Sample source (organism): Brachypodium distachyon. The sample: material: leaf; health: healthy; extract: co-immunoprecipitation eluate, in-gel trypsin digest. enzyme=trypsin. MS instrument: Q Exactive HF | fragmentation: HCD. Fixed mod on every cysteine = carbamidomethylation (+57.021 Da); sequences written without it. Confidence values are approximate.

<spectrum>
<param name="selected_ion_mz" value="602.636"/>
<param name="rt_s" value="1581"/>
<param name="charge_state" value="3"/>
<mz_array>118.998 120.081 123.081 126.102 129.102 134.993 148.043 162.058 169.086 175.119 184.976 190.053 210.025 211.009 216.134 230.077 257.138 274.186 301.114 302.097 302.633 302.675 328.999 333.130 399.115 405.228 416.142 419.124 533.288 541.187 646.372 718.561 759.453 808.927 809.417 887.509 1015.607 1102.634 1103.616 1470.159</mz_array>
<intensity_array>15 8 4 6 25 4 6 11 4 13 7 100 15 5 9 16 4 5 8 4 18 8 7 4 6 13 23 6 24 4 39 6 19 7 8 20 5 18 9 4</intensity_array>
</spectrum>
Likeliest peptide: [Acetyl]-M[Oxidation]NDADVSKQILQMVR - 0.99
Molecular formula: C74H128N22O26S2
Calculated mass: 1804.8812 Da
Intensity explained: 67%
Observed mass: 1804.886 Da
Stretches of unproven order: N2-D3, A4-V6
Ions assigned: {"190.053": "b1", "646.372": "y5", "533.288": "y4", "416.142": "int. NDAD", "887.509": "y7", "759.453": "y6", "1102.634": "y9", "230.077": "int. ND", "175.119": "y1", "405.228": "y3", "162.058": "a1", "216.134": "int. SK", "301.114": "int. NDA", "808.927": "y14²⁺", "419.124": "b3", "274.186": "y2", "1015.607": "y8", "302.097": "int. DAD", "541.187": "b5-CH4SO"}